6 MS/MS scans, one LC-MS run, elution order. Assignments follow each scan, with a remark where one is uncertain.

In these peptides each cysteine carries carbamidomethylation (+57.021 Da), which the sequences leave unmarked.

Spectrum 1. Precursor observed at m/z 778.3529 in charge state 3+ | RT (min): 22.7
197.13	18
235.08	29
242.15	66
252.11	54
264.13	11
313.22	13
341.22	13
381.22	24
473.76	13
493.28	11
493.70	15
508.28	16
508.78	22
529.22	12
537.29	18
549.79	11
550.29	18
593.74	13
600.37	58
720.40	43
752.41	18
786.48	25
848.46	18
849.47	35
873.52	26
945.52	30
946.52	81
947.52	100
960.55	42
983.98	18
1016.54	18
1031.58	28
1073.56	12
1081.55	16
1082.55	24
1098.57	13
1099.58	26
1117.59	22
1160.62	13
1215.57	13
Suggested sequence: NHPGSDTS[+79.9663]PEAEASSGGGGVALKK 0.65; alternatively NHPGS[+79.9663]DTSPEAEASSGGGGVALKK 0.15; alternatively NHPGSDT[+79.9663]SPEAEASSGGGGVALKK 0.10
The doubt is over which residue is modified.
From protein: Large neutral amino acids transporter small subunit 2 (Slc7a8, Q9QXW9) | Protein positions: 14-37
Peak identities under the best match: 235.08 (b(2)-NH3+) | 252.11 (b(2)+) | 313.22 (internal ALK) | 341.22 (internal GVAL) | 786.48 (y(9)+) | 873.52 (y(10)+) | 960.55 (y(11)+) | 1031.58 (y(12)+) | 1160.62 (y(13)+)

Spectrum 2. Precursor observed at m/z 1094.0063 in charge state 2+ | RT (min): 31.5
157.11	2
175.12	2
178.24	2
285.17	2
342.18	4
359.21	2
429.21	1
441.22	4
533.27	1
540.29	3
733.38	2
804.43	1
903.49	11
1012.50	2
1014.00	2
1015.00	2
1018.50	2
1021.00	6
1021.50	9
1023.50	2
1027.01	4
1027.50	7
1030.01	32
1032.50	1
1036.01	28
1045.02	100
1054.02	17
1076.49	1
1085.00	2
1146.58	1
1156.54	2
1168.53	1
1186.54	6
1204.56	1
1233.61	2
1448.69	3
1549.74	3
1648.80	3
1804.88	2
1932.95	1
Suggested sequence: RQS[+79.9663]SVTSQSQDVASLSSPSR 0.55; alternatively RQSS[+79.9663]VTSQSQDVASLSSPSR 0.45
The doubt is over which residue is modified.
From protein: Calcium-transporting ATPase (Atp2b2, S4R1C4) | Protein positions: 1114-1133
Peak identities under the best match: 157.11 (y(1)-H2O+) | 175.12 (y(1)+) | 285.17 (b(2)+) | 342.18 (y(3)-NH3+) | 359.21 (y(3)+) | 429.21 (y(4)-NH3+) | 441.22 (b(4)-H3PO4+) | 533.27 (y(5)+) | 540.29 (b(5)-H3PO4+) | 733.38 (y(7)+) | 804.43 (y(8)+) | 903.49 (y(9)+) | 1045.02 (parent-H3PO4++) | 1085.00 (parent-H2O++) | 1146.58 (y(11)+) | 1186.54 (b(11)-H3PO4+) | 1233.61 (y(12)+) | 1448.69 (y(14)+) | 1549.74 (y(15)+) | 1648.80 (y(16)+) | 1804.88 (y(18)-H3PO4+) | 1932.95 (y(19)-H3PO4+)

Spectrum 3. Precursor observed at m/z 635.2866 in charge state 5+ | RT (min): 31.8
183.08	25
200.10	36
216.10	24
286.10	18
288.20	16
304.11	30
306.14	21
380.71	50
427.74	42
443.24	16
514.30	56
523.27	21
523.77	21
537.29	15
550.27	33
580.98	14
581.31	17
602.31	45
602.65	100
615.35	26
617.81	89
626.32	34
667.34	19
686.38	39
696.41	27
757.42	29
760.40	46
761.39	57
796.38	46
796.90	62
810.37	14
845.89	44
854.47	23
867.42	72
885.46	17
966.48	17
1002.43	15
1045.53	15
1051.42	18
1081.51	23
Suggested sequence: AQPSDNAPEKGNKS[+79.9663]PSPPPDGS[+79.9663]PAATPEIR 0.20; alternatively AQPSDNAPEKGNKSPS[+79.9663]PPPDGS[+79.9663]PAATPEIR 0.20; alternatively AQPSDNAPEKGNKS[+79.9663]PS[+79.9663]PPPDGSPAATPEIR 0.15; alternatively something unlisted 0.45
The doubt is over which residue is modified.
Peak identities under the best match: 183.08 (b(2)-NH3+) | 200.10 (b(2)+) | 288.20 (y(2)+) | 427.74 (y(8)++) | 514.30 (y(4)+) | 615.35 (y(5)+) | 686.38 (y(6)+) | 757.42 (y(7)+) | 854.47 (y(8)+)

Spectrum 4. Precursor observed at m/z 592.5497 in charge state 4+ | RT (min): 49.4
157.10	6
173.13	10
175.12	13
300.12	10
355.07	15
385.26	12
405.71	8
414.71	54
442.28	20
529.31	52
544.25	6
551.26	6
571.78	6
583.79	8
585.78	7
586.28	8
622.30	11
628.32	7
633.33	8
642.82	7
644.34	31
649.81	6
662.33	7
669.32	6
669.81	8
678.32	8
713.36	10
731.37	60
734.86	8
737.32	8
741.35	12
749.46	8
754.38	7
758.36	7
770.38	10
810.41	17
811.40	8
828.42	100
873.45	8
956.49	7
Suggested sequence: LGDQHADKAFSIQGAPSDSGPLR 0.99
Peak identities: 175.12 (y(1)+) | 300.12 (internal PSD) | 385.26 (y(3)+) | 405.71 (y(8)-H2O++) | 414.71 (y(8)++) | 442.28 (y(4)+) | 529.31 (y(5)+) | 551.26 (b(5)+) | 585.78 (b(11)++) | 586.28 (b(11)++ iso1) | 622.30 (b(6)+) | 642.82 (y(13)++) | 644.34 (y(6)+) | 713.36 (y(7)-H2O+) | 731.37 (y(7)+) | 734.86 (b(14)++) | 737.32 (b(7)+) | 770.38 (b(15)++) | 810.41 (y(8)-H2O+) | 811.40 (y(8)-NH3+) | 828.42 (y(8)+) | 873.45 (y(17)++) | 956.49 (y(10)+)

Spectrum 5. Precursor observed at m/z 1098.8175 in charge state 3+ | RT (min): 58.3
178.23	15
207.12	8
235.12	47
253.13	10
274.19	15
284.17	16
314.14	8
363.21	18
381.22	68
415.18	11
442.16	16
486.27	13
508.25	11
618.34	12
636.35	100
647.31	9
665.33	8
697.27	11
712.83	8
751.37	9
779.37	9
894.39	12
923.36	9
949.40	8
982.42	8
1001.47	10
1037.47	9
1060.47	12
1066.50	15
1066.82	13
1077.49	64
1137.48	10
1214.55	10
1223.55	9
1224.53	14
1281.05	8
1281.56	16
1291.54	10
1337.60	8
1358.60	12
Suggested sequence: TPSELHNDNFS[+79.9663]LSTIAEGSHPNDDPSAPHK 0.50; alternatively TPSELHNDNFSLS[+79.9663]TIAEGSHPNDDPSAPHK 0.25; alternatively TPSELHNDNFSLST[+79.9663]IAEGSHPNDDPSAPHK 0.15
The doubt is over which residue is modified.
From protein: Isoform 2 of Chondroitin sulfate proteoglycan 5 (Cspg5, Q71M36-2) | Protein positions: 465-494
Peak identities under the best match: 207.12 (internal HP-CO) | 235.12 (internal HP) | 284.17 (y(2)+) | 314.14 (internal PSE) | 363.21 (y(3)-H2O+) | 381.22 (y(3)+) | 415.18 (b(4)+) | 442.16 (internal PNDD) | 618.34 (y(6)-H2O+) | 636.35 (y(6)+) | 647.31 (b(6)-H2O+) | 712.83 (b(13)-H3PO4++) | 751.37 (y(7)+) | 779.37 (b(7)+) | 894.39 (b(8)+) | 1060.47 (y(10)-NH3+) | 1077.49 (y(10)+) | 1137.48 (b(10)-H2O+) | 1214.55 (y(11)+) | 1223.55 (b(23)-H3PO4++) | 1224.53 (b(11)-H3PO4+) | 1281.05 (b(24)-H3PO4++) | 1281.56 (b(24)-H3PO4++ iso1) | 1337.60 (b(12)-H3PO4+) | 1358.60 (y(13)+)

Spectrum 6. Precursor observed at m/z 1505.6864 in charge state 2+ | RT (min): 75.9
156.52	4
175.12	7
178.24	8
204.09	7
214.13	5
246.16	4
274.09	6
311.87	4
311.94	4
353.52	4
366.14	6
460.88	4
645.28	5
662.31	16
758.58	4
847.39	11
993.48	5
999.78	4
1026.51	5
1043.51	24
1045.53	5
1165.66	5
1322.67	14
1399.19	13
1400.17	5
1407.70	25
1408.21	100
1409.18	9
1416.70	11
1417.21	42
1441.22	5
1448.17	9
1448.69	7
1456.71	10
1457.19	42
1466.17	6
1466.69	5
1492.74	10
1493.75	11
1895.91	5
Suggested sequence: GRIPIVAQNSEEES[+79.9663]PLS[+79.9663]PVGQPMGMAR 0.85; alternatively GRIPIVAQNS[+79.9663]EEESPLS[+79.9663]PVGQPMGMAR 0.05
The doubt is over which residue is modified.
From protein: Protein piccolo (Pclo, Q9QYX7) | Protein positions: 4277-4303
Peak identities under the best match: 175.12 (y(1)+) | 214.13 (b(2)+) | 246.16 (y(2)+) | 645.28 (y(6)-NH3+) | 662.31 (y(6)+) | 847.39 (y(8)+) | 1043.51 (y(10)+) | 1322.67 (y(13)-H3PO4+) | 1492.74 (b(14)-H3PO4+) | 1493.75 (b(14)-H3PO4+ iso1)

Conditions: The specimen is from Mus musculus. Recorded for this sample: strain: C57; material: sensorimotor cortex homogenate; treatment: monomeric alpha-synuclein (control); time: 3 months post-injection; extract: phosphopeptide enrichment (PolyMAC). The protein sample was treated with trypsin for digestion. Mass spectrometer: Orbitrap Fusion Lumos. Fragmentation method: HCD.